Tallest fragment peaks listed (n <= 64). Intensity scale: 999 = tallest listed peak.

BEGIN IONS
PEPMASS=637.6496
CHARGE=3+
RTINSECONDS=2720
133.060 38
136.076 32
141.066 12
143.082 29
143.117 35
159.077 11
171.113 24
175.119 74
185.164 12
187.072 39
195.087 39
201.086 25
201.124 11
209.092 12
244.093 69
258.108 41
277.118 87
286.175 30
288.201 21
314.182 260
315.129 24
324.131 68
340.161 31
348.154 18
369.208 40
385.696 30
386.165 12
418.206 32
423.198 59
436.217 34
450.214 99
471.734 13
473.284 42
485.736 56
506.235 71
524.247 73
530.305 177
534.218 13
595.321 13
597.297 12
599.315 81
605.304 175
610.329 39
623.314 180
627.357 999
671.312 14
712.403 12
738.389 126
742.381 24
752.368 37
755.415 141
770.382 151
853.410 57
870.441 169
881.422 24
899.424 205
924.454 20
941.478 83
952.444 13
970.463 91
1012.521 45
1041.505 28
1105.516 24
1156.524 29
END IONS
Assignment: GHEVTVFEAADQPGGQIR 99%
Calculated monoisotopic mass: 1909.9282 Da
Precursor mass error: -0.7 ppm
Cleavages seen: 15 of 17
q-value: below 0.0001
From protein: NADH:flavin oxidoreductase/NADH oxidase (Pden_1197, A1B1A8)
Observed mass: 1909.927 Da
Residues whose order the peaks leave open: G1-H2, G15-Q16
Marked peaks: 143.082 (int. AA), 159.077 (int. AD-CO), 175.119 (y1), 187.072 (int. AD), 195.087 (b2), 201.086 (int. EA), 201.124 (int. VT), 244.093 (int. DQ), 258.108 (int. AAD), 277.118 (int. FE), 288.201 (y2), 314.182 (y6^2), 315.129 (int. ADQ), 324.131 (b3), 340.161 (int. QPGG), 348.154 (int. FEA), 385.696 (b7^2), 386.165 (int. AADQ), 423.198 (b4), 450.214 (b8^2), 473.284 (y4), 485.736 (b9^2), 506.235 (b5-H2O), 524.247 (b5), 530.305 (y5), 595.321 (a6), 605.304 (b6-H2O), 610.329 (y6-NH3), 623.314 (b6), 627.357 (y6), 738.389 (y7-NH3), 752.368 (b7-H2O), 755.415 (y7), 770.382 (b7), 853.410 (y8-NH3), 870.441 (y8), 881.422 (b8-H2O), 899.424 (b8), 924.454 (y9-NH3), 941.478 (y9), 952.444 (b9-H2O), 970.463 (b9), 1012.521 (y10), 1041.505 (b10), 1156.524 (b11)

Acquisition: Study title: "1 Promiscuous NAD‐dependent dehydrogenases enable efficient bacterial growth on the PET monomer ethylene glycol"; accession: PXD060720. Species of origin: Paracoccus denitrificans SD1. Protein cleavage by trypsin. Fragmentation was carried out by HCD, with Orbitrap Exploris 480 as the instrument.